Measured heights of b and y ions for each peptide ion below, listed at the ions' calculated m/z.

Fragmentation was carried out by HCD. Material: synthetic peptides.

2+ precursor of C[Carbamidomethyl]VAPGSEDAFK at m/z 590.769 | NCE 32
147.113 7 y1; 260.106 83 b2; 294.181 5 y2; 331.143 36 b3; 365.218 9 y3; 425.701 28 y8²⁺; 461.219 3 y9²⁺; 480.245 10 y4; 609.288 3 y5; 696.320 7 y6
753.341 23 y7; 850.394 100 y8; 921.431 59 y9; 1020.500 2 y10

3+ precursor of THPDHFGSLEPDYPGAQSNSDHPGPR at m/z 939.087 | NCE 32
175.119 4 y1; 239.114 85 b2; 272.172 7 y2; 282.156 3 y5²⁺; 329.193 9 y3; 336.167 2 b3; 396.675 2 b7²⁺; 426.246 81 y4; 440.191 7 b8²⁺; 451.194 7 b4
483.723 4 y9²⁺; 496.733 3 b9²⁺; 547.752 6 y10²⁺; 561.254 23 b10²⁺; 563.305 93 y5; 583.271 8 y11²⁺; 588.253 10 b5; 609.781 2 b11²⁺; 611.782 8 y12²⁺; 660.308 100 y13²⁺
667.294 21 b12²⁺; 678.332 5 y6; 735.321 14 b6; 741.840 25 y14²⁺; 748.826 7 b13²⁺; 765.364 11 y7; 792.342 6 b7; 797.352 2 b14²⁺; 825.863 1 b15²⁺; 847.880 21 y16²⁺
861.381 7 b16²⁺; 879.407 19 y8; 912.401 1 y17²⁺; 966.439 36 y9; 992.458 10 b9; 1040.970 4 y20²⁺; 1094.497 24 y10; 1114.504 3 y21²⁺; 1121.501 42 b10; 1165.534 9 y11
1218.554 1 b11; 1222.556 25 y12; 1240.547 4 y23²⁺; 1289.073 10 y24²⁺; 1319.609 65 y13; 1333.581 20 b12; 1482.672 8 y14; 1496.644 16 b13; 1597.699 2 y15; 1694.752 10 y16
1823.794 1 y17

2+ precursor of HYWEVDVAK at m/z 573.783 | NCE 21
147.113 18 y1; 218.150 16 y2; 301.130 100 b2; 317.218 30 y3; 415.677 1 b6²⁺; 432.245 4 y4; 465.211 4 b7²⁺; 487.209 7 b3; 500.730 2 b8²⁺; 505.253 6 y8²⁺
531.314 8 y5; 616.251 7 b4; 660.356 13 y6; 715.320 4 b5; 830.347 27 b6; 846.436 92 y7; 929.415 13 b7; 1000.452 15 b8; 1009.499 42 y8

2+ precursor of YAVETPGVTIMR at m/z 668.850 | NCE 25
175.119 2 y1; 235.108 42 b2; 306.159 2 y2; 334.176 18 b3; 387.221 7 y7²⁺; 419.243 1 y3; 437.744 8 y8²⁺; 463.219 11 b4; 520.291 7 y4; 551.800 7 y10²⁺
564.266 13 b5; 676.381 5 y6; 773.434 100 y7; 817.409 1 b8; 874.482 38 y8; 1003.524 40 y9; 1102.593 17 y10; 1173.630 3 y11

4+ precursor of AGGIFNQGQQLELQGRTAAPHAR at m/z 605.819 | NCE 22
186.087 6 b3; 240.638 6 y4²⁺; 299.171 33 b4; 446.240 22 b5; 468.760 11 y9²⁺; 473.932 6 y13³⁺; 480.268 11 y4; 516.618 6 y14³⁺; 532.789 17 y10²⁺; 560.283 6 b6
578.312 28 y16³⁺; 589.331 44 y11²⁺; 620.998 22 y17³⁺; 653.852 89 y12²⁺; 659.012 56 y18³⁺; 688.341 6 b7; 708.035 100 y19³⁺; 710.394 56 y13²⁺; 774.424 44 y14²⁺; 866.964 17 y16²⁺
873.421 11 b9; 1001.480 11 b10

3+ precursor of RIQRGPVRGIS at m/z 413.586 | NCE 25
106.050 50 y1; 270.192 10 b2; 277.680 100 b4²⁺; 306.190 20 b5²⁺; 314.692 10 y6²⁺; 398.251 20 b3; 404.251 10 b7²⁺; 541.825 30 y10²⁺; 628.378 20 y6; 685.399 30 y7

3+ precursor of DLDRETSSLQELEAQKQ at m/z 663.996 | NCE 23
147.076 100 y1; 229.118 5 b2; 275.171 25 y2; 403.230 10 y3; 452.704 5 b8²⁺; 474.267 35 y4; 487.251 15 y8²⁺; 500.246 20 b4; 509.246 25 b9²⁺; 573.275 35 b10²⁺
603.310 55 y5; 629.289 10 b5; 637.797 60 b11²⁺; 694.339 20 b12²⁺; 716.394 30 y6; 730.337 10 b6; 758.860 15 b13²⁺; 845.436 40 y7; 858.408 10 b15²⁺; 904.401 30 b8
922.455 35 b16²⁺; 973.495 20 y8; 1017.485 35 b9; 1145.543 15 b10; 1274.586 5 b11

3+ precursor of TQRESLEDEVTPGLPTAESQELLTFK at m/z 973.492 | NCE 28
147.113 7 y1; 294.181 10 y2; 395.229 9 y3; 480.225 6 b8²⁺; 508.313 4 y4; 544.746 22 b9²⁺; 594.281 7 b10²⁺; 621.397 7 y5; 644.804 28 b11²⁺; 682.359 46 y12²⁺
693.331 5 b12²⁺; 715.373 9 b6; 721.842 8 b13²⁺; 738.901 4 y13²⁺; 750.440 5 y6; 778.384 8 b14²⁺; 815.938 40 y15²⁺; 844.416 12 b7; 866.462 8 y16²⁺; 877.434 5 b16²⁺
959.443 21 b8; 965.530 15 y8; 1088.485 30 b9; 1094.573 13 y9; 1159.094 5 y21²⁺; 1165.610 18 y10; 1187.554 30 b10; 1262.624 4 b23²⁺; 1266.658 13 y11; 1288.602 55 b11
1363.710 100 y12; 1442.676 10 b13; 1533.816 5 y14; 1555.760 17 b14; 1630.869 18 y15